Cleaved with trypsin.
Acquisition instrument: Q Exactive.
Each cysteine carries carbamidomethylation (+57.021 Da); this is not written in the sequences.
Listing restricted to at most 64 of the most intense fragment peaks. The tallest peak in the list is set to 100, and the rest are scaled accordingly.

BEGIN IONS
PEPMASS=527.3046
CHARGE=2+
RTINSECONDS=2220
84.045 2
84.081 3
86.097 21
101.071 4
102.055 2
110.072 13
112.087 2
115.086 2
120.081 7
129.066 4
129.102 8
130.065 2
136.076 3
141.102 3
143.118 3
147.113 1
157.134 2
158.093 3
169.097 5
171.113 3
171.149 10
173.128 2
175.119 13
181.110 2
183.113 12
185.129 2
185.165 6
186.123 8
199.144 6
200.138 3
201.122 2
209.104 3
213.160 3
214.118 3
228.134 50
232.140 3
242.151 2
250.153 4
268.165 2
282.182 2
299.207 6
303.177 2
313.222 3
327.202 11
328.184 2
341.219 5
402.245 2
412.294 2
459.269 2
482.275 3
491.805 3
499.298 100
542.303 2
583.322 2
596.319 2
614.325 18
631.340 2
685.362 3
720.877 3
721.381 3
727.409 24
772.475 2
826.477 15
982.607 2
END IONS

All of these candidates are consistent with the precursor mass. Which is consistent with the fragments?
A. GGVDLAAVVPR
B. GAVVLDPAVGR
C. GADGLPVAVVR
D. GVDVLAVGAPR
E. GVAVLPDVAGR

B

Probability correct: 99%
Annotated peaks: 499.30 is y(5), 228.13 is b(3), 727.41 is y(7), 86.10 is Imm-L/I, 614.33 is y(6), 826.48 is y(8), 175.12 is y(1), 327.20 is b(4), 171.15 is internal VV-CO, 199.14 is internal VV, 299.21 is a(4), 185.17 is internal VL-CO, 169.10 is internal PA, 129.07 is b(2), 101.07 is a(2), 250.15 is y(5) 2+, 143.12 is internal AV-CO, 213.16 is internal VL, 141.10 is internal PA-CO, 232.14 is y(2), 200.14 is a(3), 482.28 is y(5)-NH3, 158.09 is y(1)-NH3, 171.11 is internal AV, 328.18 is internal VLD, 596.32 is y(6)-H2O, 112.09 is Imm-R-NH3, 402.25 is y(4), 268.17 is internal PAV